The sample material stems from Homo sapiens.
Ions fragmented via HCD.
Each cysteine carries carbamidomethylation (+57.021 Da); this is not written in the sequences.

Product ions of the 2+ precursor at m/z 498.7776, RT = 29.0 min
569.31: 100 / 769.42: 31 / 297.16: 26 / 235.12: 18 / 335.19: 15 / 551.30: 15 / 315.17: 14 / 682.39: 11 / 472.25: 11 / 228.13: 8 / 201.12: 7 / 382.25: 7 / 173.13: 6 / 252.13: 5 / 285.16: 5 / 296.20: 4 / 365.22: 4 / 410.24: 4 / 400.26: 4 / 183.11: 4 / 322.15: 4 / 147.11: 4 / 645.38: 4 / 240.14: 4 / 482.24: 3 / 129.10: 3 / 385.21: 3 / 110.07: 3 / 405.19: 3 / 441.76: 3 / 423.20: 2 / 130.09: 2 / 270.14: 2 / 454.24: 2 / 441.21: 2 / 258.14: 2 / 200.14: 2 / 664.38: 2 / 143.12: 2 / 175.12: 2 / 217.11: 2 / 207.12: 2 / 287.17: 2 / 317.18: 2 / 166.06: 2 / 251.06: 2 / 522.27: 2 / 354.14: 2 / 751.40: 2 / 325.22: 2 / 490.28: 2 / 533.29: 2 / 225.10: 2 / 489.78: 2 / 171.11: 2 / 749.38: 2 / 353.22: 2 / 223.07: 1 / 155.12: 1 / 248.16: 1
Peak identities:
y1 +K: 147.11
y2 +T: 248.16
y3 +S: 335.19
y4 +H: 472.25
y5 +P: 569.31
y5++: 285.16
y6 +I: 682.39
y7 +S: 769.42
y7++: 385.21
y8++ +L: 441.76
b3 +GGL: 228.13
b4 +S: 315.17
y1-H2O: 129.10
y1-NH3: 130.09
y3-H2O: 317.18
y4-H2O: 454.24
y5-H2O: 551.30
y6-H2O: 664.38
b4-H2O: 297.16
b5-H2O: 410.24
a3: 200.14
a4: 287.17
prec-H2O++: 489.78
internal GL-CO: 143.12
internal GL: 171.11
internal LS-CO: 173.13
internal LS-H2O: 183.11
internal LS: 201.12
internal PH-CO: 207.12
internal HS: 225.10
internal PH: 235.12
internal GLS-H2O: 240.14
internal GLS: 258.14
internal PHS: 322.15
internal PHST: 423.20
imm H: 110.07
prec-H2O++ isotope: 490.28
Interpretation: GGLSIPHSTK
ID confidence: 99%
PTMs: none
Calculated mass: 995.5400 Da
Precursor error: +0.7 ppm
Cleavages seen: 8 of 9
Source protein: Large ribosomal subunit protein uL18 (RPL5, P46777)
Protein positions: 169-178
Order not fixed by the main ion series: none